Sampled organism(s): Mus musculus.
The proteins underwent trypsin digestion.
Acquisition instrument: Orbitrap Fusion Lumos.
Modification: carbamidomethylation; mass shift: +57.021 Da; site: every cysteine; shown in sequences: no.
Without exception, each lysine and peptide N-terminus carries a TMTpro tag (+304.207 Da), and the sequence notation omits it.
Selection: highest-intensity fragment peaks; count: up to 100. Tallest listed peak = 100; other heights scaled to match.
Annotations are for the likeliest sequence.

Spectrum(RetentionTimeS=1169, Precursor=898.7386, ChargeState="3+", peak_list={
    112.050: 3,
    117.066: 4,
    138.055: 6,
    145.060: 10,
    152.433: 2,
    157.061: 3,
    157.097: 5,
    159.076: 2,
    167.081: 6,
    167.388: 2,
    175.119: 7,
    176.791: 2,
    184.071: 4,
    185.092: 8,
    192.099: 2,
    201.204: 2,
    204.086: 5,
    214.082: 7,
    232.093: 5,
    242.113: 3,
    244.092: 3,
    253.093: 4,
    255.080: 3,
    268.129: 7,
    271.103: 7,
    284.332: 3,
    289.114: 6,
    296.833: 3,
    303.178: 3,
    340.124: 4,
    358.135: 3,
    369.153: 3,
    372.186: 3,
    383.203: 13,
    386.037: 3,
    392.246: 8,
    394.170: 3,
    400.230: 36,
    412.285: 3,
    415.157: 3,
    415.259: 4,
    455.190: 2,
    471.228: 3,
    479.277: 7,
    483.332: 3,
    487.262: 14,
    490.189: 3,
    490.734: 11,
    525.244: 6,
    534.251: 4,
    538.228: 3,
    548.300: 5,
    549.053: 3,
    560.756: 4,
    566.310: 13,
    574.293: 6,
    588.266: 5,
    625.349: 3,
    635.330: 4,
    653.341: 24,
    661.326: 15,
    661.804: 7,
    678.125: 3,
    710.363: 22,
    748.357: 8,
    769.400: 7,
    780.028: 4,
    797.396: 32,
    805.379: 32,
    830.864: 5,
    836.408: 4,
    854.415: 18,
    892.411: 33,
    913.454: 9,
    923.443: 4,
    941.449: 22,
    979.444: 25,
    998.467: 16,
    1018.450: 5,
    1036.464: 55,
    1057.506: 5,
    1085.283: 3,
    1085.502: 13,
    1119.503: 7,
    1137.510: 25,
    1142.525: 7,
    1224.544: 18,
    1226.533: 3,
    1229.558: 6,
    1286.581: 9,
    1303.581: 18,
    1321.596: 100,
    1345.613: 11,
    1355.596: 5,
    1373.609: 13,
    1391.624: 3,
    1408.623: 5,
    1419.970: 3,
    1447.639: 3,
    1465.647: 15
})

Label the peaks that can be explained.
175.119 (y1+) | 303.178 (y3+) | 400.230 (y4+) | 487.262 (y5+) | 574.293 (y6+) | 661.326 (y7+) | 748.357 (y8+) | 805.379 (y9+) | 892.411 (y10+) | 979.444 (y11+) | 1036.464 (y12+) | 1137.510 (y13+) | 1224.544 (y14+) | 1321.596 (y15+) | 1408.623 (y16+) | 1465.647 (y17+) | 392.246 (b1+) | 479.277 (b2+) | 566.310 (b3+) | 653.341 (b4+) | 710.363 (b5+) | 797.396 (b6+) | 854.415 (b7+) | 941.449 (b8+) | 998.467 (b9+) | 1085.502 (b10+) | 1142.525 (b11+) | 1229.558 (b12+) | 1286.581 (b13+) | 1373.609 (b14+) | 383.203 (y4-NH3+) | 1018.450 (y12-H2O+) | 1119.503 (y13-H2O+) | 1303.581 (y15-H2O+) | 1447.639 (y17-H2O+) | 548.300 (b3-H2O+) | 635.330 (b4-H2O+) | 836.408 (b7-H2O+) | 923.443 (b8-H2O+) | 1355.596 (b14-H2O+) | 625.349 (a4+) | 769.400 (a6+) | 913.454 (a8+) | 1057.506 (a10+) | 1345.613 (a14+) | 117.066 (int SG-CO) | 145.060 (int SG) | 157.097 (int SP-CO) | 159.076 (int TG) | 167.081 (int SP-H2O) | 185.092 (int SP) | 214.082 (int SSG-H2O) | 232.093 (int SSG) | 242.113 (int GSP) | 289.114 (int SGSG)

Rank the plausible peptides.
SSSSGSGSGSGSGSPSTGSSGSSSSPGAR
Certainty: very strong